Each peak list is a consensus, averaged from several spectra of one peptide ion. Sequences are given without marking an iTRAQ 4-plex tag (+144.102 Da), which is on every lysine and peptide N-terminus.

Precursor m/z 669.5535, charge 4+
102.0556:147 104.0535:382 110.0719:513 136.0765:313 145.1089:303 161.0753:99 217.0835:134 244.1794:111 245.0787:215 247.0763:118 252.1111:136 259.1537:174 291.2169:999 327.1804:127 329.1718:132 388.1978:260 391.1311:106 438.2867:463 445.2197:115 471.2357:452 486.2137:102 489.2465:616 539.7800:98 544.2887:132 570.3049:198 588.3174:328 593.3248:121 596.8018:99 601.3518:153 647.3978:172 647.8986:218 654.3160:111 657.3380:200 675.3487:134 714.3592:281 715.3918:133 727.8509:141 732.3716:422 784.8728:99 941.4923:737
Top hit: NETVSGMDENFDNHPENYFK (prob. 99%)
Modified residues: only the fixed ones
Calculated mass: 2674.1849 Da
Intensity explained: 82%
Bonds covered: 16 of 19
Protein: Merozoite surface protein 9 (MSP9, Q8I5D2)
Taxon: Plasmodium falciparum
Stretches of unproven order: M7-E9, P15-E16
Fragment matches: 291.2169 = y1; 941.4923 = y6; 489.2465 = b3; 110.0719 = H immonium; 438.2867 = y2; 732.3716 = b6; 104.0535 = M immonium; 588.3174 = b4; 136.0765 = Y immonium; 145.1089 = cleaved tag; 714.3592 = b6-H2O; 388.1978 = b2; 245.0787 = int. DE; 657.3380 = b5-H2O; 570.3049 = b4-H2O; 259.1537 = b1; 601.3518 = y3; 102.0556 = E immonium; 727.8509 = y10++; 252.1111 = int. NH; 217.0835 = int. DE-CO; 675.3487 = b5; 715.3918 = y4; 247.0763 = int. MD; 654.3160 = y9++; 391.1311 = int. SGMD; 596.8018 = y8++; 784.8728 = y11++; 539.7800 = y7++

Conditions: The sample was obtained from Plasmodium falciparum. Fragmentation by HCD.